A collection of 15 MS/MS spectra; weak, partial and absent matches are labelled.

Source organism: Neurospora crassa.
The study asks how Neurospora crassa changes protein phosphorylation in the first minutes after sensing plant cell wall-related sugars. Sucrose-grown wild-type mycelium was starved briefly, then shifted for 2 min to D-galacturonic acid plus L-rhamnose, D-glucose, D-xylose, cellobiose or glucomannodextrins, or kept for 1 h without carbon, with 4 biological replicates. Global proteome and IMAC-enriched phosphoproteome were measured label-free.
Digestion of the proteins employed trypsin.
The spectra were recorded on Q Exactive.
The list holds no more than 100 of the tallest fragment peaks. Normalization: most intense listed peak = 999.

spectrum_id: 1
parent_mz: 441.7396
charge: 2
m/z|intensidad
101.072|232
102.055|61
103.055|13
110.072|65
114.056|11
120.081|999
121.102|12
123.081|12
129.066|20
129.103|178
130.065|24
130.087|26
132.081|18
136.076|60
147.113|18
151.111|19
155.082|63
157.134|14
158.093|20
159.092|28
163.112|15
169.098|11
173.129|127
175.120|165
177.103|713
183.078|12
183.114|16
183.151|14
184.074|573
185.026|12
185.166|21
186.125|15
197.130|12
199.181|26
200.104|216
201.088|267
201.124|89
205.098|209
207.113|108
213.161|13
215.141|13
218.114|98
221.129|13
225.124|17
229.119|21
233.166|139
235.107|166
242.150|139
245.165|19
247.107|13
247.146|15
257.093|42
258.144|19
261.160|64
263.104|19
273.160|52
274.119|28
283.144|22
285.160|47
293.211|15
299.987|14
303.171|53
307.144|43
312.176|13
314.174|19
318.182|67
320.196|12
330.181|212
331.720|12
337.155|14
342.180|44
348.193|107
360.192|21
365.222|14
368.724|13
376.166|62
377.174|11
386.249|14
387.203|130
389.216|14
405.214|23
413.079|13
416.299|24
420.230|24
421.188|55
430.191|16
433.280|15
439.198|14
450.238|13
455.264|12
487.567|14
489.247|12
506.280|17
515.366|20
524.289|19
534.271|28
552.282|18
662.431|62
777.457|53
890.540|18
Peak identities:
218.114,y2
205.098,b2
318.182,b3
405.214,b4
552.282,b5
200.104,y2-H2O
201.088,y2-NH3
314.174,y3-NH3
387.203,b4-H2O
534.271,b5-H2O
177.103,a2
524.289,a5
330.181,int FLS-H2O
348.193,int FLS
389.216,int FLQ
101.072,imm Q
120.081,imm F
Candidate: GFLSFLQA
Certainty: 55%
Alternatives: none in contention
Neutral mass: 881.465 Da

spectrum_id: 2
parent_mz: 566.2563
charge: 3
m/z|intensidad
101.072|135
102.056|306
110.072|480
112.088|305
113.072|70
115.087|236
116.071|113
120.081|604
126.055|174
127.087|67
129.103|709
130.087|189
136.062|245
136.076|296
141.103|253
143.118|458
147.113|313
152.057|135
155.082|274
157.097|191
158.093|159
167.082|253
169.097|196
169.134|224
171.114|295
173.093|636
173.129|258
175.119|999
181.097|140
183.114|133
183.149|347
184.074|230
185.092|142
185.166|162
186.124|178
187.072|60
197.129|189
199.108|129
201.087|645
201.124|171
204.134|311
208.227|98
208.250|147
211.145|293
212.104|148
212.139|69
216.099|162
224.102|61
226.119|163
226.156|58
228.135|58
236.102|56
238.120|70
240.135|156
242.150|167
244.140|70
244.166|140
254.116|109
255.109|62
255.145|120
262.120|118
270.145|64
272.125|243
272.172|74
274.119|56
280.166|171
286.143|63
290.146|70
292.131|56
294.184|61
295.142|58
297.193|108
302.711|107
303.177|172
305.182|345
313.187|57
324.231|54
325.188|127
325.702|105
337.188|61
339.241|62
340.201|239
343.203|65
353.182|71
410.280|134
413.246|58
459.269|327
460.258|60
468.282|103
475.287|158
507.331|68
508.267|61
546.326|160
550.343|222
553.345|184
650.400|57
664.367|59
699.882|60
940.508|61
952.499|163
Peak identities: nothing assigned
Candidate: unassigned
Neutral mass: 1695.747 Da

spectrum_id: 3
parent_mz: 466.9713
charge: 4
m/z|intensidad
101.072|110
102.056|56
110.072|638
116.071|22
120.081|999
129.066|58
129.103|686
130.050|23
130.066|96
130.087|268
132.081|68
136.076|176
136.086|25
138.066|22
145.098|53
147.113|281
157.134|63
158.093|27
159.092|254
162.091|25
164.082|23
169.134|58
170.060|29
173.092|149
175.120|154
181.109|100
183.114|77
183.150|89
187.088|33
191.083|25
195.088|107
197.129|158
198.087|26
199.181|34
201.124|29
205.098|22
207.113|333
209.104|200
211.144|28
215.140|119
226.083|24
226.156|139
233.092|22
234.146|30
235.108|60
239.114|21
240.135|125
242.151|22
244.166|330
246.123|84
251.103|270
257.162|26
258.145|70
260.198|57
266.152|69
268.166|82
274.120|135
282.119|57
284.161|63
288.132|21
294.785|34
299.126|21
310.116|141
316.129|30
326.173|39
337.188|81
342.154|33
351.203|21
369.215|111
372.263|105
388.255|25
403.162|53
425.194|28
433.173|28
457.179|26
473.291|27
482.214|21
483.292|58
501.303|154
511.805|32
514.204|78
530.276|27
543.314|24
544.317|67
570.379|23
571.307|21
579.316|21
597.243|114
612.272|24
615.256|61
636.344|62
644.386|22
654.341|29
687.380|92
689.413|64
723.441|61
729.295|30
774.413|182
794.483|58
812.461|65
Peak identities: nothing assigned
Candidate: not identified
Neutral mass: 1863.856 Da

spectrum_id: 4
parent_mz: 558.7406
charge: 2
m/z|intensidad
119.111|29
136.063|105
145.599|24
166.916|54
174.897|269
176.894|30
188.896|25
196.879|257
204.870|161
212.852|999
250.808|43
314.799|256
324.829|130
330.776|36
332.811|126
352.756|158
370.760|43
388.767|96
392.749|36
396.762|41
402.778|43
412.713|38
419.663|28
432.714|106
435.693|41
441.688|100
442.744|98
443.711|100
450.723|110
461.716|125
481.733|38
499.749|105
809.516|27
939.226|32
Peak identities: nothing assigned
Candidate: not identified
Neutral mass: 1115.467 Da

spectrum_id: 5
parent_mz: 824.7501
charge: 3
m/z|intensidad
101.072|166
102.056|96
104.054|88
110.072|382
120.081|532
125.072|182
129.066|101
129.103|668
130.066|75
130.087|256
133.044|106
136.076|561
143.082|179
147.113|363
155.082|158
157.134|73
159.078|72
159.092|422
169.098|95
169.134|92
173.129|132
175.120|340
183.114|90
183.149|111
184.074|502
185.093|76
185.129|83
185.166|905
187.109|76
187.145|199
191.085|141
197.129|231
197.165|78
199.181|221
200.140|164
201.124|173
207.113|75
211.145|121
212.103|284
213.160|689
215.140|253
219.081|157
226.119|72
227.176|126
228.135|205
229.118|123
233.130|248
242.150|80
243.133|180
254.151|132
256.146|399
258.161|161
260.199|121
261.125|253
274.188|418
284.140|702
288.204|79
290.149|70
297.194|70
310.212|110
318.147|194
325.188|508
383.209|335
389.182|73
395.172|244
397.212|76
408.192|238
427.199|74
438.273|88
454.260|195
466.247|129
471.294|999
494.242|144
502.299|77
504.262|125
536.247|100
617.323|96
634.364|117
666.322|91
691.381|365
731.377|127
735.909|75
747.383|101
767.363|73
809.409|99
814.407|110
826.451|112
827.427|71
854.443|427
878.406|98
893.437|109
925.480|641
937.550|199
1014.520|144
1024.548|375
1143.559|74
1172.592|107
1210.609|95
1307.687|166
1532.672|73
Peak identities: nothing assigned
Candidate: unknown
Neutral mass: 2471.228 Da

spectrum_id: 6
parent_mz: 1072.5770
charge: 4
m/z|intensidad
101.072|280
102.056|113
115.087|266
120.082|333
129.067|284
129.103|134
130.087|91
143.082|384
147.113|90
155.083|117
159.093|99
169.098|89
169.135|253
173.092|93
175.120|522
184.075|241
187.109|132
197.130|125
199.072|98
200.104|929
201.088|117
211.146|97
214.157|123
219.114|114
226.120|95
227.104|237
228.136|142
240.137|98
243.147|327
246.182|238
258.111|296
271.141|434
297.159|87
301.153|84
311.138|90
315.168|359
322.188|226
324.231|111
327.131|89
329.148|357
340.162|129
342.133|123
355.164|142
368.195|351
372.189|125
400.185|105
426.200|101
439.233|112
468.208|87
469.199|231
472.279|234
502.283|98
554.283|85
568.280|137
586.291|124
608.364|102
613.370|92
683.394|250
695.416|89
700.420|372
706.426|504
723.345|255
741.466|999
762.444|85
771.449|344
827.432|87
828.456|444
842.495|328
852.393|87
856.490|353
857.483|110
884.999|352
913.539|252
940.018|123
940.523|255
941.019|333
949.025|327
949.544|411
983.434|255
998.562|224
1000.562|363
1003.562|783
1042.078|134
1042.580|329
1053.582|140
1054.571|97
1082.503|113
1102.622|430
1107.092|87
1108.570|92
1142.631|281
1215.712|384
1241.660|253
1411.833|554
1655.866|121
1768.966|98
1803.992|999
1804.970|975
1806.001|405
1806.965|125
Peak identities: nothing assigned
Candidate: unknown
Neutral mass: 4286.279 Da

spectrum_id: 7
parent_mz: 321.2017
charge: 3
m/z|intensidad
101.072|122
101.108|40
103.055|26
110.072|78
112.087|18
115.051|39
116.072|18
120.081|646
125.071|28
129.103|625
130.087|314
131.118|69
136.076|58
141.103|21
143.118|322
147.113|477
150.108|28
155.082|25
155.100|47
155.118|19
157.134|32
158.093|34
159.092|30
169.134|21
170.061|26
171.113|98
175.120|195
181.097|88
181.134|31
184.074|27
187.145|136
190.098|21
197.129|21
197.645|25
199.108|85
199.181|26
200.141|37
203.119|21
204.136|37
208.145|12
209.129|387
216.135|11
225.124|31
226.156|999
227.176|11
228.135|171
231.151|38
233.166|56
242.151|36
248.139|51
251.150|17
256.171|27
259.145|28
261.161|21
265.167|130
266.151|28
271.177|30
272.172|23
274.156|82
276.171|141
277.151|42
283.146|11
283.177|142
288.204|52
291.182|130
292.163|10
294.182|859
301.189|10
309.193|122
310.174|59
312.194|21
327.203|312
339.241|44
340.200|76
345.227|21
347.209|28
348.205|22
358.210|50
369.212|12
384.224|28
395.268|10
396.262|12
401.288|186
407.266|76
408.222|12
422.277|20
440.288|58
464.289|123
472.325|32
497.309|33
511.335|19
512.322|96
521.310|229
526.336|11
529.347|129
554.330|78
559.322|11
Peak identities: nothing assigned
Candidate: no peptide assigned
Neutral mass: 960.583 Da

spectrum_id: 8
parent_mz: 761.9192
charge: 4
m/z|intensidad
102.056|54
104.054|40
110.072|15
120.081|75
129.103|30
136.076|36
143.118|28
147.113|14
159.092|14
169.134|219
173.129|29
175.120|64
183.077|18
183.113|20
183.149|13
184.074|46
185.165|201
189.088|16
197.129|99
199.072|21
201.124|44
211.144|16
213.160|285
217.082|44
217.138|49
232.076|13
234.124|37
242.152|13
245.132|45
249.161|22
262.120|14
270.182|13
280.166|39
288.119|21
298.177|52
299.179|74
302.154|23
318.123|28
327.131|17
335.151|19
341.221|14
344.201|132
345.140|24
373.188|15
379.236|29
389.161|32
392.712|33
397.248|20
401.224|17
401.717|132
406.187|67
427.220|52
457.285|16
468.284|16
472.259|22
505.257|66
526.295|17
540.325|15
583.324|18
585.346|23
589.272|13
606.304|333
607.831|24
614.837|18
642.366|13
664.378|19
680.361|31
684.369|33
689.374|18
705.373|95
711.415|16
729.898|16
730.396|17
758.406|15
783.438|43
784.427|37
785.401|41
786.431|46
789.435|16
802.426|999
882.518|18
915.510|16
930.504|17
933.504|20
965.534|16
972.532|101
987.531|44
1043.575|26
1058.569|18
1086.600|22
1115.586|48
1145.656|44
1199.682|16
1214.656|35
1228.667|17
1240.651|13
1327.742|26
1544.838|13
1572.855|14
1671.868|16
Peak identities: nothing assigned
Candidate: unidentified
Neutral mass: 3043.648 Da

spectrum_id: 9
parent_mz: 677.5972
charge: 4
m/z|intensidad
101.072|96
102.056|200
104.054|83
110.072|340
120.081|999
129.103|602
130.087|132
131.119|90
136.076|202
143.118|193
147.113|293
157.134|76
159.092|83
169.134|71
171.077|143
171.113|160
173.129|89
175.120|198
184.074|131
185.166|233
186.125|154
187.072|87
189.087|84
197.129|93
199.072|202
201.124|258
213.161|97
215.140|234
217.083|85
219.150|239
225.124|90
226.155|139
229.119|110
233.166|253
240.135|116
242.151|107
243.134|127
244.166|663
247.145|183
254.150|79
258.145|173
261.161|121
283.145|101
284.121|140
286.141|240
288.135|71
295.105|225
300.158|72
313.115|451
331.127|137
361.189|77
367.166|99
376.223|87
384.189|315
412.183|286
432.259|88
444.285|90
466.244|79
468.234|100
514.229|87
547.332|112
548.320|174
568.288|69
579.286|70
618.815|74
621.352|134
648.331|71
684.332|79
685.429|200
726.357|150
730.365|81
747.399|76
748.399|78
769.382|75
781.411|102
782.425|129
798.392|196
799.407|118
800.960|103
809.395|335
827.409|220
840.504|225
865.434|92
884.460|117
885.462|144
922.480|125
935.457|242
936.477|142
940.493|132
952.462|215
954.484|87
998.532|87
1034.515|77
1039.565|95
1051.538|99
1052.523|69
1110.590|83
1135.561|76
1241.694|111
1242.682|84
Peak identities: nothing assigned
Candidate: unknown
Neutral mass: 2706.360 Da

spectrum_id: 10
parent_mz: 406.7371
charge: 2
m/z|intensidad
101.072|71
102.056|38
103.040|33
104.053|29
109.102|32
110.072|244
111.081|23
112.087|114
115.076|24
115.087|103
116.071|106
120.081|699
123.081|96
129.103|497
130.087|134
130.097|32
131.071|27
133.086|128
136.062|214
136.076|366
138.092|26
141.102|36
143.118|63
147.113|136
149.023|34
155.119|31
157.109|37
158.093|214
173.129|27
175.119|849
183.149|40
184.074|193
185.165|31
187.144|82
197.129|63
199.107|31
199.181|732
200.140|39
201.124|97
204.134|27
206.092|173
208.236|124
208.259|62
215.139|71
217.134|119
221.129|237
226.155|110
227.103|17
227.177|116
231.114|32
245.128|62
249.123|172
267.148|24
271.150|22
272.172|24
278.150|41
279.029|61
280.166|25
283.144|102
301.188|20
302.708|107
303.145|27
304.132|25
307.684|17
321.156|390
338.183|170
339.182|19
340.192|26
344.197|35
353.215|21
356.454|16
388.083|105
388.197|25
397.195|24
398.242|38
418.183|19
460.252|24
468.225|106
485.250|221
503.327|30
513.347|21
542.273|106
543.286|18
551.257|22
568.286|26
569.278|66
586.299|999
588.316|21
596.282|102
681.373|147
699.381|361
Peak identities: nothing assigned
Candidate: unassigned
Neutral mass: 811.460 Da

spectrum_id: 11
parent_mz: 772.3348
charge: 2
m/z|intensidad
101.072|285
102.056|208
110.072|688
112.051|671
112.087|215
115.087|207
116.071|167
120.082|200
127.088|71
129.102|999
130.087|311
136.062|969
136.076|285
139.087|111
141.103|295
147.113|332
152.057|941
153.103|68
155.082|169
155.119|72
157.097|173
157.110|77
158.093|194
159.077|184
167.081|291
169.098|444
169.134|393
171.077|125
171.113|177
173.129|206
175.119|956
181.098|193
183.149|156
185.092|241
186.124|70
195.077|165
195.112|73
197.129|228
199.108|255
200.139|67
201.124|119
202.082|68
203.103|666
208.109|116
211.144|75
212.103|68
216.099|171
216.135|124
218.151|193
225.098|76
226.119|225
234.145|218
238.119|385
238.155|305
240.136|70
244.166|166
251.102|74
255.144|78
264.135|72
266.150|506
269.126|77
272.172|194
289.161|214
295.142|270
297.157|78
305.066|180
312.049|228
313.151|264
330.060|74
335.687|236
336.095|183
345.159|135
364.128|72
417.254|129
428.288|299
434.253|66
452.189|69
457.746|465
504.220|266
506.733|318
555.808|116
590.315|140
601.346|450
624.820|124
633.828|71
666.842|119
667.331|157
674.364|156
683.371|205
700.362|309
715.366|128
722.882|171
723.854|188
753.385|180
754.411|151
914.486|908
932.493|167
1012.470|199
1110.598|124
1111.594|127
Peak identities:
175.119,y1
289.161,y3
417.254,y4
601.346,y6
1012.470,y9
506.733,y9(2+)
169.098,b2
336.095,b3
157.110,y1-H2O
158.093,y1-NH3
335.687,y7-H3PO4(2+)
914.486,y9-H3PO4
457.746,y9-H3PO4(2+)
1110.598,y11-H3PO4
555.808,y11-H3PO4(2+)
238.119,b3-H3PO4
141.103,a2
364.128,int S(ph)PV
112.087,imm R-NH3
120.082,imm F
1111.594,y11-H3PO4+i
Candidate: APS(ph)PVPFS(ph)PSKGGR
Certainty: 75%
Alternatives: none in contention
Neutral mass: 1542.655 Da

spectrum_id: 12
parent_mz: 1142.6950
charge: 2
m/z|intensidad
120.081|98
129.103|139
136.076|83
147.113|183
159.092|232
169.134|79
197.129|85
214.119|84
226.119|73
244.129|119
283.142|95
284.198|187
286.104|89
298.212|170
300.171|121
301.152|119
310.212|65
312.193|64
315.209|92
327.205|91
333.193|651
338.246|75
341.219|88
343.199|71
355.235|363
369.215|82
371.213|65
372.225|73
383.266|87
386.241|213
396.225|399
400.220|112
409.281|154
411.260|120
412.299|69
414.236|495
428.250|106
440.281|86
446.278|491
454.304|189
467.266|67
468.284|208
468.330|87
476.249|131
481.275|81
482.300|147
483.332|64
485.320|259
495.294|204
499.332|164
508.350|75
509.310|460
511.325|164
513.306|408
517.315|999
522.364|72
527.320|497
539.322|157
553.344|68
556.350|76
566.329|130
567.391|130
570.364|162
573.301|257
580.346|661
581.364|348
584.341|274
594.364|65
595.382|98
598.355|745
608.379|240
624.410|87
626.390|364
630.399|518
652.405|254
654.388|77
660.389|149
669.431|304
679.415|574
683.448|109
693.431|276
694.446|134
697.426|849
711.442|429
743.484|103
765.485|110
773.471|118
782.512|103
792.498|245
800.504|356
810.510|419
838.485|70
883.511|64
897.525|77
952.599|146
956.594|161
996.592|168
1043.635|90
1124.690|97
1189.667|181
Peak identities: nothing assigned
Candidate: no reliable match
Neutral mass: 2283.375 Da

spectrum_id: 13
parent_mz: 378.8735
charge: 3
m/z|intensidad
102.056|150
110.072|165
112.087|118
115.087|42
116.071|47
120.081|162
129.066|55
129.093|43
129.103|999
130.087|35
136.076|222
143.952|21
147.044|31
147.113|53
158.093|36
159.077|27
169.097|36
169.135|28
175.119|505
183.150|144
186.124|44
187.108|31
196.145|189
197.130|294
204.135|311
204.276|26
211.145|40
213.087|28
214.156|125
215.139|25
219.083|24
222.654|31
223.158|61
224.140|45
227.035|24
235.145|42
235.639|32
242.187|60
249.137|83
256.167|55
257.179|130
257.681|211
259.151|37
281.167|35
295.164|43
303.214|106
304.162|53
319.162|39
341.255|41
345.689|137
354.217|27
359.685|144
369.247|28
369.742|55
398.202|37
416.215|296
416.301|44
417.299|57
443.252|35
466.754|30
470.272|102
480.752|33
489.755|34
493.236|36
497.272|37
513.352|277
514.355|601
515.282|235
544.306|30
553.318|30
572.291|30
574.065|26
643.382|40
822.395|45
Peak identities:
175.119,y1
304.162,y2
822.395,y6
489.755,y7(2+)
295.164,b4(2+)
359.685,b5(2+)
480.752,b7(2+)
158.093,y1-NH3
443.252,b3-NH3
572.291,b4-NH3
102.056,imm E
112.087,imm R-NH3
120.081,imm F
Candidate: RRFEEIER
Certainty: 90%
Alternatives: none in contention
Modified residues: none
Share of listed intensity explained: 18%
Organism: Neurospora crassa
Neutral mass: 1133.599 Da

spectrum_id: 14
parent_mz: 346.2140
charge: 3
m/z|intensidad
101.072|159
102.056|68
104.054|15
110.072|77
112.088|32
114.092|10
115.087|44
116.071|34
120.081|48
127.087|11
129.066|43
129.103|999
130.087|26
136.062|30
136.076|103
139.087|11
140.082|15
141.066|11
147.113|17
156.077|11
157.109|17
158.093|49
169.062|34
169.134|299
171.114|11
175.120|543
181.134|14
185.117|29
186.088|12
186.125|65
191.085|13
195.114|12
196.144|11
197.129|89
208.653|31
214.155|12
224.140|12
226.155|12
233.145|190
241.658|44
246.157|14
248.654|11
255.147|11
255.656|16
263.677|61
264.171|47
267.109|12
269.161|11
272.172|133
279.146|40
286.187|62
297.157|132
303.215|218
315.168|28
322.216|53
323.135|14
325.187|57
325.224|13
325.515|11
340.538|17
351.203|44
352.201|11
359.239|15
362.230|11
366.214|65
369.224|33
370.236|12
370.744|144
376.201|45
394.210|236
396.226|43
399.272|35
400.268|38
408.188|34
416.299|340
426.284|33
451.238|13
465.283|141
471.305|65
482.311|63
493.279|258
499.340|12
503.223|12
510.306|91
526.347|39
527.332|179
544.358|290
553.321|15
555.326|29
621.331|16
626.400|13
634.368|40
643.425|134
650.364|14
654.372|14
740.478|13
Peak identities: nothing assigned
Candidate: unassigned
Neutral mass: 1035.620 Da

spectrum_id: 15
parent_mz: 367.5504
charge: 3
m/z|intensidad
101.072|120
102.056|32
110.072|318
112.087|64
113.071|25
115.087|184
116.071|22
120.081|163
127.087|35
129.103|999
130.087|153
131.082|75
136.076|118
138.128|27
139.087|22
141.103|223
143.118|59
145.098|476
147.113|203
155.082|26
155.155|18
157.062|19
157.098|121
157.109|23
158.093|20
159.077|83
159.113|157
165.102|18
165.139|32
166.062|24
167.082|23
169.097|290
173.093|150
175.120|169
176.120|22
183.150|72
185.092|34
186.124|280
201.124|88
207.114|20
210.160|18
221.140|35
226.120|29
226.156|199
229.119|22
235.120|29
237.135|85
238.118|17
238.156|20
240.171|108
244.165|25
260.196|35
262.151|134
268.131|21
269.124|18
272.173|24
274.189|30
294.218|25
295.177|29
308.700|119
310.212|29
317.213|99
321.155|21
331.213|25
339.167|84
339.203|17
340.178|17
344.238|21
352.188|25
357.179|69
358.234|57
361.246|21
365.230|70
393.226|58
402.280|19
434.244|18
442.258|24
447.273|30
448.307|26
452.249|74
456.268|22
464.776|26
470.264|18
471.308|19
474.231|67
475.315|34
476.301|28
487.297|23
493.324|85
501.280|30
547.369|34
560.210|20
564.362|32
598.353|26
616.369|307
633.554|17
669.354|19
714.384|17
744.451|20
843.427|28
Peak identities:
147.113,y1
260.196,y2
361.246,y3
616.369,y6
744.451,y7
464.776,y9(2+)
173.093,b2
357.179,b4
129.103,y1-H2O
130.087,y1-NH3
598.353,y6-H2O
456.268,y9-NH3(2+)
155.082,b2-H2O
339.167,b4-H2O
145.098,a2
470.264,int PGTTI
Candidate: TASPKPGTTIK
Certainty: 75%
Alternatives: none in contention
Neutral mass: 1099.629 Da